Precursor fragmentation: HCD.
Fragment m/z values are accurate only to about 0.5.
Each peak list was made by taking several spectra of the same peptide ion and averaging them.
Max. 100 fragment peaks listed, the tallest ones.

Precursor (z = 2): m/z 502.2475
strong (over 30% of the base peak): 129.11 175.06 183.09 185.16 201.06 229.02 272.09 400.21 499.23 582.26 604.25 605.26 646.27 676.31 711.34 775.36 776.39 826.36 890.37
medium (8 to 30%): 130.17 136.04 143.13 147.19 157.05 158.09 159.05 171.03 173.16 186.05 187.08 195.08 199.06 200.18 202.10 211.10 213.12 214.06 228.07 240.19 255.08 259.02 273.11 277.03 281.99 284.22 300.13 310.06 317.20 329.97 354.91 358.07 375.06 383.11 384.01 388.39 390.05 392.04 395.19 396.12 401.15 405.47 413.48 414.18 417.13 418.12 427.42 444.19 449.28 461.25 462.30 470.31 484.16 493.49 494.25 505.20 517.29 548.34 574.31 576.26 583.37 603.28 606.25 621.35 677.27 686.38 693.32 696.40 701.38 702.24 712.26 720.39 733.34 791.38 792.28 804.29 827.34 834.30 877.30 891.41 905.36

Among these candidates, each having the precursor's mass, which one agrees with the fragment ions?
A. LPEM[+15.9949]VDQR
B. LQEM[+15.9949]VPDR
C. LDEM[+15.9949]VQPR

Candidate C.

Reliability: confident, 99%
Peak identities: {"175.06": "y1", "272.09": "y2", "400.21": "y3", "499.23": "y4", "646.27": "y5", "775.36": "y6", "890.37": "y7", "229.02": "b2", "358.07": "b3", "505.20": "b4", "604.25": "b5", "157.05": "y1-H2O", "255.08": "y2-NH3", "383.11": "y3-NH3", "211.10": "b2-H2O", "201.06": "a2", "401.15": "y3 isotope", "776.39": "y6 isotope", "891.41": "y7 isotope"}